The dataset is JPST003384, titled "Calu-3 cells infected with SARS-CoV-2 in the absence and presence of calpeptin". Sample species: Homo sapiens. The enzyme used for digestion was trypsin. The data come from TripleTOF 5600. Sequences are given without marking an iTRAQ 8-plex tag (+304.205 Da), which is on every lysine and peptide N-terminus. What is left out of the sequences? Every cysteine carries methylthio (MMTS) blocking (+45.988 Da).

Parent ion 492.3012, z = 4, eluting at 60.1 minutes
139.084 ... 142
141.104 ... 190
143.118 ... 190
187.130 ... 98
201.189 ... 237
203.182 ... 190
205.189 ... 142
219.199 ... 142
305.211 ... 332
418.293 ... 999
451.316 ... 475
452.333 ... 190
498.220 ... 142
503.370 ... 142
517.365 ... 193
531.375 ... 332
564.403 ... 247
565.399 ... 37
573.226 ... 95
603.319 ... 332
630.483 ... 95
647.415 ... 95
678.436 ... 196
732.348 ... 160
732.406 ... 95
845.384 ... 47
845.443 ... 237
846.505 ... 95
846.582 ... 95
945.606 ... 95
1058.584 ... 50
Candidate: LLFPAVDDNLLK 0.99
Mods: only the fixed ones
Calculated monoisotopic mass: 1965.1760 Da
Precursor error: -0.2 ppm
Share of listed intensity explained: 46%
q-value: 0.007
Taxon: Homo sapiens
Order not fixed by the main ion series: P4-V6, D7-L10
Peak labels:
139.084 ... 142 n/a
141.104 ... 190 n/a
143.118 ... 190 n/a
187.130 ... 98 n/a
201.189 ... 237 n/a
203.182 ... 190 n/a
205.189 ... 142 n/a
219.199 ... 142 n/a
305.211 ... 332 intact tag
418.293 ... 999 b1
451.316 ... 475 y1
452.333 ... 190 n/a
498.220 ... 142 int(PAVDD)
503.370 ... 142 n/a
517.365 ... 193 n/a
531.375 ... 332 b2
564.403 ... 247 y2
565.399 ... 37 n/a
573.226 ... 95 n/a
603.319 ... 332 n/a
630.483 ... 95 n/a
647.415 ... 95 n/a
678.436 ... 196 b3
732.348 ... 160 n/a
732.406 ... 95 n/a
845.384 ... 47 n/a
845.443 ... 237 n/a
846.505 ... 95 n/a
846.582 ... 95 n/a
945.606 ... 95 b6
1058.584 ... 50 n/a